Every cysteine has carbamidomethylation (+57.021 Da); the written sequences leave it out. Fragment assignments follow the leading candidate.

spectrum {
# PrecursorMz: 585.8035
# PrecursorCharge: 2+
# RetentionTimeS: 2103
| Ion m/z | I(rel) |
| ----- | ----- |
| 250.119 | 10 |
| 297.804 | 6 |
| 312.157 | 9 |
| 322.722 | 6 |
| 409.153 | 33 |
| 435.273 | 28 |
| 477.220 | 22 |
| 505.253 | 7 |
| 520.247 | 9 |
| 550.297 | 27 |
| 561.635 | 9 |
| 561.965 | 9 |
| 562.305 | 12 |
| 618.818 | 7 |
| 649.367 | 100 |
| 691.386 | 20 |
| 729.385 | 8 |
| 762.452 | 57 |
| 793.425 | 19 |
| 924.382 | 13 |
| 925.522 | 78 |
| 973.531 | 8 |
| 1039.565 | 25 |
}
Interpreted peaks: 435.273: y3 +LFR, 550.297: y4 +D, 649.367: y5 +V, 762.452: y6 +I, 925.522: y7 +Y, 1039.565: y8 +N, 409.153: b3 +MNY
Candidates: {"MNYIVDLFR": "99%"}
Modified residues: none
Elemental formula: C54H83N13O14S
Monoisotopic mass: 1169.5903 Da
Precursor mass error: +1.8 ppm
Cleavages seen: 6 of 8
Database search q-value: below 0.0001
Precursor neutral mass: 1169.592 Da
Order not shown by the fragments: L7-R9

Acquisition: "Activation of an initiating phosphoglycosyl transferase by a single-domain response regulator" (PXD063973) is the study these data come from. Sample: Myxococcus xanthus DK 1622. The study asks how the phosphorylated single-domain response regulator EpsW activates exopolysaccharide biosynthesis in Myxococcus xanthus. It compares whole-cell proteomes of an epsW deletion mutant and wild type, and uses MiniTurbo proximity labelling (mTurbo-EpsW versus an sfGFP-mTurbo control) in wild type, difE and difD difG mutant backgrounds to find EpsW interaction partners. Conditions of this sample: strain: DK1622 background; material: cells. Protease used: trypsin. Measured on Orbitrap Exploris 480 (HCD).